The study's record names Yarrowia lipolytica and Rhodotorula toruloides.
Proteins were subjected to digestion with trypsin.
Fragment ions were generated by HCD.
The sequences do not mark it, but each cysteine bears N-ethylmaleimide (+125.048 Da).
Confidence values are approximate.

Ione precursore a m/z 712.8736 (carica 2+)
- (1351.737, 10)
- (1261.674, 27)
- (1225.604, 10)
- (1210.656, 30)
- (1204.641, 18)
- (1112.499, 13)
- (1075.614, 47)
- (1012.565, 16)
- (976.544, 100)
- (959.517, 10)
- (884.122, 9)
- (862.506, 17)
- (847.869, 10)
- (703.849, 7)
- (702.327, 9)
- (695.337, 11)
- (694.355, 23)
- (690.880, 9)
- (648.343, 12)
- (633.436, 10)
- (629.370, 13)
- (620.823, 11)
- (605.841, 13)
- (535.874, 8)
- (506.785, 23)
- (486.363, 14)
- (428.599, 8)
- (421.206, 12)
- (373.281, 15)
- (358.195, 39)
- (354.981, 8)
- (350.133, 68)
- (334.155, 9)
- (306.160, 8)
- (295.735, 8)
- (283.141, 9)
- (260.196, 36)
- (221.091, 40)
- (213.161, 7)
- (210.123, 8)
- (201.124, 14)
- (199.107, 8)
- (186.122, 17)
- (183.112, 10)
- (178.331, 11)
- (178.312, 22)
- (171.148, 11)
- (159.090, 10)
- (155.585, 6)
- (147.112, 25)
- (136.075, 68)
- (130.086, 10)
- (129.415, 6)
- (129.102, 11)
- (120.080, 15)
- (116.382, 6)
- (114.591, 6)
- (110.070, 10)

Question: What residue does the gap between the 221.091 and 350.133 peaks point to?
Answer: The gap comes to 129.042. The residue that fits is glutamate (E), residue mass 129.043.

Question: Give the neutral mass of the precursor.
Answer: From (m/z − 1.00728) × 2 we get 1423.733 Da.

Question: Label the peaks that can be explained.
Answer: imm F (120.080), y1-H2O (129.102), y1-NH3 (130.086), imm Y (136.075), y1 (147.112), b2 (221.091), y2 (260.196), b3 (350.133), y3 (373.281), y4 (486.363), y5 (633.436), y7 (862.506), y8-NH3 (959.517), y8 (976.544), y9 (1075.614), y10 (1204.641), y11 (1261.674)

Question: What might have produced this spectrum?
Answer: {"YGEVNNDFLILK": "firm"}

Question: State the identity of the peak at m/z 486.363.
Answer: m/z 486.363, ion y4, the last 4 residues (LILK), charge 1+.

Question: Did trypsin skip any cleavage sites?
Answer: No, none.

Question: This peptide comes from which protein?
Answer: Large ribosomal subunit protein uL3 (B0I71DRAFT_129709, A0A1H6PZ39, Yarrowia lipolytica), residues 314 to 325.

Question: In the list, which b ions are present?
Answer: b2 and b3.